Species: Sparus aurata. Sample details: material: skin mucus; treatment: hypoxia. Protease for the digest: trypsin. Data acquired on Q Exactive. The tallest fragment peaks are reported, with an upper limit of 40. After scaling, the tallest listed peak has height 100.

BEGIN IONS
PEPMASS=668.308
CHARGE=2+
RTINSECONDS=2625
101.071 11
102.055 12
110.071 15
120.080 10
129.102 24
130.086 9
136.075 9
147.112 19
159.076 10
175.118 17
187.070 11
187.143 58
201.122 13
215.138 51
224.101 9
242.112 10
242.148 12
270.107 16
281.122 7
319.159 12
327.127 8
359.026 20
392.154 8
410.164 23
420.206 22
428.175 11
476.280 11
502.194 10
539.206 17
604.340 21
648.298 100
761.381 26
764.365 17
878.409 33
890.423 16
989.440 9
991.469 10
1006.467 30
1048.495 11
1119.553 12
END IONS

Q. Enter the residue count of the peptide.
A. Residue count: 13.

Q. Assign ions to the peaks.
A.
147.112,y1+
319.159,y3+
420.206,y4+
648.298,y6+
761.381,y7+
890.423,y8+
991.469,y9+
1048.495,y10+
187.070,b2+
129.102,y1-H2O+
130.086,y1-NH3+
270.107,b3-H2O+
327.127,b4-H2O+
428.175,b5-H2O+
102.055,a1+
159.076,a2+
502.194,PMTGD internal

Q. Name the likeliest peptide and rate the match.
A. EGTGTELPMTGDK (0.99)

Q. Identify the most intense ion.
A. The peak at m/z 648.298 is the ion y6+, which here means the last 6 residues (PMTGDK), charge 1+.

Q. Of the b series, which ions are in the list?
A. b2.

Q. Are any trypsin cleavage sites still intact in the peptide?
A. It has none.

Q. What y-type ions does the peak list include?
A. y1, y3, y4, y6, y7, y8, y9 and y10.